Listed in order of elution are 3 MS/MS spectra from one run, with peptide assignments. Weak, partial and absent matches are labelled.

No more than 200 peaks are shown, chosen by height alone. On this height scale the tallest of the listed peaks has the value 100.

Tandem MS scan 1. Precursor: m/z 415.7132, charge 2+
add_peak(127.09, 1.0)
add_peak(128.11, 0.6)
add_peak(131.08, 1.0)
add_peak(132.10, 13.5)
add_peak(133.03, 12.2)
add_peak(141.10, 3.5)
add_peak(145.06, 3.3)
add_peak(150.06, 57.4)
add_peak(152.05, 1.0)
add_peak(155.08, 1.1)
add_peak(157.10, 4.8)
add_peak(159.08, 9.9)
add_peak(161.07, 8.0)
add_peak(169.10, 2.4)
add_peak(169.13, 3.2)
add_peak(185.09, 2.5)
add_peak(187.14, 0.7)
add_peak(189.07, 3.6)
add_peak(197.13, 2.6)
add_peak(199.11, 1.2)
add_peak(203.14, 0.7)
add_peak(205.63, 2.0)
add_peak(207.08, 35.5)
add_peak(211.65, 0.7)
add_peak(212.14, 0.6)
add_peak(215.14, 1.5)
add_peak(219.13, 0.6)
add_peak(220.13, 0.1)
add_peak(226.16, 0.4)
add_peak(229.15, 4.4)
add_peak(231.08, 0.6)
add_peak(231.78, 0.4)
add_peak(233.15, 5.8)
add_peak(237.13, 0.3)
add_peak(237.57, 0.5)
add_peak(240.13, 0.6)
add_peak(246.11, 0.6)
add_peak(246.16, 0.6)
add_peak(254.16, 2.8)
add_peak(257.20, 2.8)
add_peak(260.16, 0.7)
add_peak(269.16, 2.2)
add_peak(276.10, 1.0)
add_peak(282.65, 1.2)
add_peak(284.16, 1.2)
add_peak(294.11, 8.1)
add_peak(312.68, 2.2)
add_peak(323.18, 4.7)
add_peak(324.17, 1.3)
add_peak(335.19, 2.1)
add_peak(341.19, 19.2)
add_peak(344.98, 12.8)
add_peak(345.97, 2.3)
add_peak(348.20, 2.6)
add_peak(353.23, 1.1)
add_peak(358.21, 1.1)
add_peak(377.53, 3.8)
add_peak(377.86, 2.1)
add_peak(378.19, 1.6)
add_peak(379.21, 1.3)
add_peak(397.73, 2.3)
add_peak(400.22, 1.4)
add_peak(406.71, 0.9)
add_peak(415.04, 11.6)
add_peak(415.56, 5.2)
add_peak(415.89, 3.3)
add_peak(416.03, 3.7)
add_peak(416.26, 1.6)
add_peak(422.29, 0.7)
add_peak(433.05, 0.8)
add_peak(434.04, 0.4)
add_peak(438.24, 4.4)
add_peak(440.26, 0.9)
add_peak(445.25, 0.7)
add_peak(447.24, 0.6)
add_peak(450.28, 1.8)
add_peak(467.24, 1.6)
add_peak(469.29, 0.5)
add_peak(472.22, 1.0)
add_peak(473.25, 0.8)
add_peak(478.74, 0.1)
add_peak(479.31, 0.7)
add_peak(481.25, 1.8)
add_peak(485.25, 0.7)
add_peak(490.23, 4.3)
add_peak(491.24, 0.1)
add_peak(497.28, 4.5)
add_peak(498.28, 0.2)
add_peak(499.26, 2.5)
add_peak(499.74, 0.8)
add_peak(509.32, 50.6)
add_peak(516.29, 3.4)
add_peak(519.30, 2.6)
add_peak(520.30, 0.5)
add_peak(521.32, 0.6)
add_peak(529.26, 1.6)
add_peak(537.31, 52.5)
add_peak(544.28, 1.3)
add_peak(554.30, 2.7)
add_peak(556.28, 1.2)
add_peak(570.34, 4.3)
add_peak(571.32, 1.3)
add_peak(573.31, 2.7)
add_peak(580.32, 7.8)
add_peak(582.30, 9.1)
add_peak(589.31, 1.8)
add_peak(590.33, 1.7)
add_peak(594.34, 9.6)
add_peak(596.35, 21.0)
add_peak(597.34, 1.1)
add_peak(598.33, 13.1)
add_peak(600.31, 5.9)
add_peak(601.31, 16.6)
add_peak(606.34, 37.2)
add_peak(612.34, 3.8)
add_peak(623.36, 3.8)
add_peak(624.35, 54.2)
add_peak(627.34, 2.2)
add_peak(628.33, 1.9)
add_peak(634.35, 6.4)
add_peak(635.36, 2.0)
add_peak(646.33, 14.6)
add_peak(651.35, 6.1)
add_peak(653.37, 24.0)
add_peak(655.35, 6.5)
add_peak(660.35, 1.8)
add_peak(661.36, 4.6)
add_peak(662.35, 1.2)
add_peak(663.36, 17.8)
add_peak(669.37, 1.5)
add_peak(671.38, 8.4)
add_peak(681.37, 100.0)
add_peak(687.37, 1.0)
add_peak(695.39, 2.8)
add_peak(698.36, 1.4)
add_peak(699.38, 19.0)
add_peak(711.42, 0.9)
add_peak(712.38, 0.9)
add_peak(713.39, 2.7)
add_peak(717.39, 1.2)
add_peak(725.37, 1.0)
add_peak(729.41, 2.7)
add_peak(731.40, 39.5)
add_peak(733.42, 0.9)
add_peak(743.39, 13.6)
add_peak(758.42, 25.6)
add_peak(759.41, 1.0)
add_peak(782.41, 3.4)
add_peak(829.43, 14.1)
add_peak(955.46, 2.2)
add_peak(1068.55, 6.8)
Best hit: SPRPVSGM (confident)
Modifications: none
Precursor mass error: +0.3 ppm
Cleavages seen: 7 of 7
Ions assigned: 150.06 (y1 +M); 207.08 (y2 +G); 294.11 (y3 +S); 490.23 (y5 +PV); 646.33 (y6 +R); 743.39 (y7 +P); 185.09 (b2 +SP); 341.19 (b3 +R); 438.24 (b4 +P); 537.31 (b5 +V); 269.16 (b5²⁺); 624.35 (b6 +S); 312.68 (b6²⁺); 681.37 (b7 +G); 189.07 (y2-H2O); 276.10 (y3-H2O); 472.22 (y5-H2O); 628.33 (y6-H2O); 725.37 (y7-H2O); 323.18 (b3-H2O); 324.17 (b3-NH3); 519.30 (b5-H2O); 260.16 (b5-H2O²⁺); 606.34 (b6-H2O); 663.36 (b7-H2O); 157.10 (a2); 509.32 (a5); 596.35 (a6); 653.37 (a7); 406.71 (parent-H2O²⁺); 145.06 (int. SG); 169.13 (int. PV-CO); 197.13 (int. PV); 254.16 (int. PR); 284.16 (int. PVS); 353.23 (int. RPV); 440.26 (int. RPVS); 450.28 (int. PRPV); 594.34 (int. PRPVSG); 491.24 (y5+i)

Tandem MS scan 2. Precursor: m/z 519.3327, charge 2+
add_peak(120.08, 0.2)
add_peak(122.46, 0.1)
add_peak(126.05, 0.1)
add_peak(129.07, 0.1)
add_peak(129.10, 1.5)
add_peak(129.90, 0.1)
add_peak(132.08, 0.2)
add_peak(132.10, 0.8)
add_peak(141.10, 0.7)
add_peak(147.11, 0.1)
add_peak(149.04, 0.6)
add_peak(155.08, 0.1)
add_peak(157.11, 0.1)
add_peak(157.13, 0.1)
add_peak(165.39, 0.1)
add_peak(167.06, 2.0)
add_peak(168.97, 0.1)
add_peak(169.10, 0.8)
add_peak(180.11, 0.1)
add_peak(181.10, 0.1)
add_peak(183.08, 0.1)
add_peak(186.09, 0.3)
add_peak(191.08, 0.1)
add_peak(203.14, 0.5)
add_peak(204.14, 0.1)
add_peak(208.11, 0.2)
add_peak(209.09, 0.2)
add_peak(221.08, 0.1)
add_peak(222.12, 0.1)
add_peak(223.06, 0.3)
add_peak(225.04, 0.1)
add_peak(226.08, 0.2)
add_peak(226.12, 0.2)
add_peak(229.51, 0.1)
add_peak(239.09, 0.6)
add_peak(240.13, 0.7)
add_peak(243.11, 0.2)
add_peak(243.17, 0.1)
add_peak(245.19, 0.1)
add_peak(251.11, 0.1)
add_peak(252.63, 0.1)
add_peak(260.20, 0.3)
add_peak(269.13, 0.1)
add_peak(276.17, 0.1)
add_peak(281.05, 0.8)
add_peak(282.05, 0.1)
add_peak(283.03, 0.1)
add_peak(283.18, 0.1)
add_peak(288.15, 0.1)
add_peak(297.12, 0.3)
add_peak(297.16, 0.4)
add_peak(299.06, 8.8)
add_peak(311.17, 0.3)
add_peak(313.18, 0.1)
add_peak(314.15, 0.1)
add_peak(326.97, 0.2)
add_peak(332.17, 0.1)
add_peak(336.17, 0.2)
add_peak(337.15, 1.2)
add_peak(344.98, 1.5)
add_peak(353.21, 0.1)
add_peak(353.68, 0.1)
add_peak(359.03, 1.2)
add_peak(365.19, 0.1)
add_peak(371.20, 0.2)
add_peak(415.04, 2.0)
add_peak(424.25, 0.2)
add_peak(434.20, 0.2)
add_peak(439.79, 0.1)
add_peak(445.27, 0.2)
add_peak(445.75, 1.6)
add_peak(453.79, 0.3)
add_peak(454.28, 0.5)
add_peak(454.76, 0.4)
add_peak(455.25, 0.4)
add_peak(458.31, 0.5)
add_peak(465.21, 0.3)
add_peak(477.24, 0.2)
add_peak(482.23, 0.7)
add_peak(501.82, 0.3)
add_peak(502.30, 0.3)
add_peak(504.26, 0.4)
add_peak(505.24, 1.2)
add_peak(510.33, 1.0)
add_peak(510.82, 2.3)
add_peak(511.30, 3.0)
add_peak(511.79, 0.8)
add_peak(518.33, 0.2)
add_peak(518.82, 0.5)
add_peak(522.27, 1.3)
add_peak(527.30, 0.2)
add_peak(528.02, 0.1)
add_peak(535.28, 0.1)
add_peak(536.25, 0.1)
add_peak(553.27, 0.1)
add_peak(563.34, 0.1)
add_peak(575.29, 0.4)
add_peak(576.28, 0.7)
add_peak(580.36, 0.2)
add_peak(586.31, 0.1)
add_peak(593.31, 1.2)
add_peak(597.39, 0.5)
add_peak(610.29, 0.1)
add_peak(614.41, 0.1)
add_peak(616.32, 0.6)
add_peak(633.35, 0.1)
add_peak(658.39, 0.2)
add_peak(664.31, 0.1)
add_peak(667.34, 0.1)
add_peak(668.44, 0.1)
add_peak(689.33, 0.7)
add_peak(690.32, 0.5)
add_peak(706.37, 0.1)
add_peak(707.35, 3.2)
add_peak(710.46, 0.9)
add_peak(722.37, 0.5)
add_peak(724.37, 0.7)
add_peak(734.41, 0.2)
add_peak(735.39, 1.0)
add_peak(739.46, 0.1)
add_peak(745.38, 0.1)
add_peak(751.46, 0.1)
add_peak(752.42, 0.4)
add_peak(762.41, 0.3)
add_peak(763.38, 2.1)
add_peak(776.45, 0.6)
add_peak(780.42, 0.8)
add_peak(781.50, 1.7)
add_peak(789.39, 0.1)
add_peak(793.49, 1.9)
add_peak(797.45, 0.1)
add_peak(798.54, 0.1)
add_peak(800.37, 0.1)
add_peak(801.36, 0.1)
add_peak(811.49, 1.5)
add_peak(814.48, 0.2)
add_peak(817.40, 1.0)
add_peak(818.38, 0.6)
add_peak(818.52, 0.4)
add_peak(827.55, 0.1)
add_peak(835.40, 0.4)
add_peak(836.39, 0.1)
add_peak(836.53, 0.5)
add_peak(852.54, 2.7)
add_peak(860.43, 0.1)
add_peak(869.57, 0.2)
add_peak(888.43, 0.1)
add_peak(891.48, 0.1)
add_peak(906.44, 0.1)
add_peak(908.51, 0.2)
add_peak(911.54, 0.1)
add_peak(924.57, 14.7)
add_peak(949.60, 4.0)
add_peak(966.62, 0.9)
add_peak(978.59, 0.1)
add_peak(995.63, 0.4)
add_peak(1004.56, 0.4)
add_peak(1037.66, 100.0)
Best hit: APAALRGRLL (possible)
Ions assigned: 132.10 (y1 +L); 245.19 (y2 +L); 458.31 (y4 +GR); 614.41 (y5 +R); 798.54 (y7 +AL); 869.57 (y8 +A); 966.62 (y9 +P); 169.10 (b2 +AP); 240.13 (b3 +A); 311.17 (b4 +A); 424.25 (b5 +L); 580.36 (b6 +R); 793.49 (b8 +GR); 453.79 (b9²⁺ +L); 597.39 (y5-NH3); 710.46 (y6-NH3); 781.50 (y7-NH3); 852.54 (y8-NH3); 949.60 (y9-NH3); 222.12 (b3-H2O); 563.34 (b6-NH3); 776.45 (b8-NH3); 445.27 (b9-NH3²⁺); 141.10 (a2); 283.18 (a4); 510.33 (parent-H2O²⁺); 510.82 (parent-NH3²⁺); 1037.66 (parent)

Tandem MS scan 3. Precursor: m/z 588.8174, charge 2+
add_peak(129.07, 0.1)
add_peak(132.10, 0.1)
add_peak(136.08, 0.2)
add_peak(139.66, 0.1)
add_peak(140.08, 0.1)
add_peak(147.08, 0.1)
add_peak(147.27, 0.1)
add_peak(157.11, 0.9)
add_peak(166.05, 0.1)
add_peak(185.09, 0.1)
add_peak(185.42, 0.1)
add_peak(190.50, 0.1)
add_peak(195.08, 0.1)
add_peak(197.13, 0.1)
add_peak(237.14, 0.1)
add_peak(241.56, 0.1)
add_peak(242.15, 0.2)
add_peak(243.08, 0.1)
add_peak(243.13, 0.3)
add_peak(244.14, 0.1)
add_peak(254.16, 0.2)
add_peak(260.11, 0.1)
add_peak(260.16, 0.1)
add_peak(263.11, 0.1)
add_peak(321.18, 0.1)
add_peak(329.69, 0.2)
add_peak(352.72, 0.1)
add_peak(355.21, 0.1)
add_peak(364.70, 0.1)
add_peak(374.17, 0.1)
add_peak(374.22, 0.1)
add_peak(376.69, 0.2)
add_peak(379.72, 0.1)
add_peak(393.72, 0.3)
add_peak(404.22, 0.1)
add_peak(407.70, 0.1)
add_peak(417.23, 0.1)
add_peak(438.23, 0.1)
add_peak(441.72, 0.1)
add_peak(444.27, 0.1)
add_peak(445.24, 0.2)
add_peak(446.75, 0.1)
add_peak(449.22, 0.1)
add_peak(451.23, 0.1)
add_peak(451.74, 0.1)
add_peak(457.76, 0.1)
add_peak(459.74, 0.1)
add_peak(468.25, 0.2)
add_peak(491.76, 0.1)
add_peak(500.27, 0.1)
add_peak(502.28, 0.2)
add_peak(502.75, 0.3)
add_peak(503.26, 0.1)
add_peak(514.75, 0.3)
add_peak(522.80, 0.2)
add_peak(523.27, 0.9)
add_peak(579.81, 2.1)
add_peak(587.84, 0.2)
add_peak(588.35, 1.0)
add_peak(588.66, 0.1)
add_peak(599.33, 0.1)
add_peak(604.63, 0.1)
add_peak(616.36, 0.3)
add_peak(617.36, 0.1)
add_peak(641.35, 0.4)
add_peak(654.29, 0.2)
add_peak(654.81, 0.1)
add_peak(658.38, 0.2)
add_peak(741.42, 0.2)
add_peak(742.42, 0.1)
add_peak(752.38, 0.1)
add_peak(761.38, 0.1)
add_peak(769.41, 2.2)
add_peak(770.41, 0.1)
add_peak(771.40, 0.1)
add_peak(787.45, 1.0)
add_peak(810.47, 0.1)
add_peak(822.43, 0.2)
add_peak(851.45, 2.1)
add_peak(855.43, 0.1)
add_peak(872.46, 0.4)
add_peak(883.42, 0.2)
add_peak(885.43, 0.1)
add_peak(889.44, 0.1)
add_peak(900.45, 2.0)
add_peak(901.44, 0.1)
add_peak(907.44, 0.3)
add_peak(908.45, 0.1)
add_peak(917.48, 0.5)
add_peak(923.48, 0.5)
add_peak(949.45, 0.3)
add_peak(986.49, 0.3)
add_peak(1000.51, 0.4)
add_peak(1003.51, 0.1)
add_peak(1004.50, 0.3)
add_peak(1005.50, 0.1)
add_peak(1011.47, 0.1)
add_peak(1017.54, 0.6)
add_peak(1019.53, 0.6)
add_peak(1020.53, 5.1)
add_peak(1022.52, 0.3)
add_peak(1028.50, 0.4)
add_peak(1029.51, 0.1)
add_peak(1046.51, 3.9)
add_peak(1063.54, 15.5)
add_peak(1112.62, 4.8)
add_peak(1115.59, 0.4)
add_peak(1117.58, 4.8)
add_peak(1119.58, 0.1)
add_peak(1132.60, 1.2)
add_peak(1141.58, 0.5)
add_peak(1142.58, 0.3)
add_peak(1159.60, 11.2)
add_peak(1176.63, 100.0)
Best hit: RPTFRQMQL (possible)
Ions assigned: 132.10 (y1 +L); 260.16 (y2 +Q); 822.43 (y6); 923.48 (y7 +T); 1020.53 (y8 +P); 254.16 (b2 +RP); 355.21 (b3 +T); 502.28 (b4 +F); 658.38 (b5 +R); 329.69 (b5²⁺); 393.72 (b6²⁺ +Q); 917.48 (b7 +M); 523.27 (b8²⁺ +Q); 242.15 (y2-H2O); 243.13 (y2-NH3); 374.17 (y3-NH3); 1003.51 (y8-NH3); 237.14 (b2-NH3); 641.35 (b5-NH3); 321.18 (b5-NH3²⁺); 769.41 (b6-NH3); 900.45 (b7-NH3); 1028.50 (b8-NH3); 514.75 (b8-NH3²⁺); 579.81 (parent-H2O²⁺); 1176.63 (parent); 244.14 (y2-NH3+i); 770.41 (b6-NH3+i); 1029.51 (b8-NH3+i)

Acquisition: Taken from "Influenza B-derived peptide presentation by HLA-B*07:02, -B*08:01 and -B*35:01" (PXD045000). The sample comes from Homo sapiens. Sample details: strain: C1R.B*07:02; material: B-lymphoblastoid cells; genotype: transfected with HLA-B*07:02; treatment: uninfected; extract: HLA class I peptides immunopurified with W6/32 antibody; fraction: pool 7. No protease was added before measurement. Spectra from Q Exactive.